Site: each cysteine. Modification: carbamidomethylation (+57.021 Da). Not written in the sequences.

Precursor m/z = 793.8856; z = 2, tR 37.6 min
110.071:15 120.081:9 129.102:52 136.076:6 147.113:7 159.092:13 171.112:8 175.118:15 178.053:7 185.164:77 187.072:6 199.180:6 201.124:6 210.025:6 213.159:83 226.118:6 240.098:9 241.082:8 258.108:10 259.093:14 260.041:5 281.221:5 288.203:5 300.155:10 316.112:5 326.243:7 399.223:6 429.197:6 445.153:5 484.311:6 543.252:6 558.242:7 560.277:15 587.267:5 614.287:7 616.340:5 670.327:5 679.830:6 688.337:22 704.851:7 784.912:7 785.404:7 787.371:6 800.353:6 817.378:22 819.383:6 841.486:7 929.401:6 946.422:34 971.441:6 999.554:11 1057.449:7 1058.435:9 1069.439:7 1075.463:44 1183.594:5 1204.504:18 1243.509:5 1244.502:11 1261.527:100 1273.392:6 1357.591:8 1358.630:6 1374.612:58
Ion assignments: 1261.53: y(10)+, 213.16: b(2)+, 185.16: a(2)+, 1374.61: y(11)+, 1075.46: y(8)+, 946.42: y(7)+, 688.34: y(5)+, 817.38: y(6)+, 1204.50: y(9)+, 560.28: y(4)+, 259.09: y(2)-NH3+, 1244.50: y(10)-NH3+, 300.16: LGE internal, 258.11: y(2)-H2O+, 1058.44: y(8)-NH3+, 1357.59: y(11)-NH3+, 171.11: LG internal, 326.24: b(3)+, 1057.45: y(8)-H2O+, 543.25: y(4)-NH3+, 800.35: y(6)-NH3+, 929.40: y(7)-NH3+, 187.07: GE internal, 429.20: LGEE internal, 1183.59: b(10)+, 1243.51: y(10)-H2O+, 316.11: GEE internal, 670.33: y(5)-H2O+, 445.15: GEEE internal
First choice: VLLGEEEEQRQQE (99%)
Modified residues: none; Theoretical neutral mass: 1585.7584 Da; Backbone bonds with an ion: 9 of 12; Neutral mass: 1585.757 Da; Peptide ends: one end was not made by the enzyme

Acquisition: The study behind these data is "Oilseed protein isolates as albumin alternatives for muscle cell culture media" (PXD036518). The sample: organism: Glycine max; material: soybean protein isolate; extract: alkaline extraction, acid precipitation, soluble at pH 7.2, ultrafiltration 3 kDa. Digestion: trypsin. Spectra from Orbitrap Exploris 480, fragmentation method HCD.